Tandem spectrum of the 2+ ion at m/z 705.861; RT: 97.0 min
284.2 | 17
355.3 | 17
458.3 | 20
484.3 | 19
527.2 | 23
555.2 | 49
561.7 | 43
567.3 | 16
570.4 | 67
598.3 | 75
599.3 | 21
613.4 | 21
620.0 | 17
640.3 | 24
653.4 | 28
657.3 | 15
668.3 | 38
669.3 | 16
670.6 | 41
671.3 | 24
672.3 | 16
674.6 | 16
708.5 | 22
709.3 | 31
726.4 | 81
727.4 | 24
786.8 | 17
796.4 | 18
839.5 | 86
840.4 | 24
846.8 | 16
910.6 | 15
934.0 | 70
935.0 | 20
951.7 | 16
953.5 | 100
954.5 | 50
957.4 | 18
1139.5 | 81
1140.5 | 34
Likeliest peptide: DGVWNLQNEVTK[+8.0142]
Certainty: 99%
Modifications: a heavy SILAC label on K12; Chemical formula: C55[13C]6H95N15[15N]2O21; Theoretical neutral mass: 1409.7030 Da; Bonds covered: 8 of 11
Matched peaks:
- y(3), 355.3
- b(4), 458.3
- y(4), 484.3
- b(5)-NH3, 555.2
- y(9)^2, 570.4
- y(5), 598.3
- y(5) M+1, 599.3
- y(10)^2, 620.0
- a(6), 657.3
- y(6)-H2O, 708.5
- y(6)-NH3, 709.3
- y(6), 726.4
- y(6) M+1, 727.4
- b(7)-NH3, 796.4
- y(7), 839.5
- y(7) M+1, 840.4
- y(8), 953.5
- y(8) M+1, 954.5
- y(9), 1139.5
- y(9) M+1, 1140.5

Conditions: The sample material stems from Homo sapiens. Conditions of this sample: strain: RPE-1; material: cell lysate; extract: GFP nanotrap immunoprecipitation; silac channels: GFP (light), GFP-SNX3 (medium), GFP-SNX12 (heavy). Protease for the digest: trypsin. Instrument: LTQ Orbitrap Velos (fragmentation by CID). Expect fragment mass errors of up to 0.5 m/z.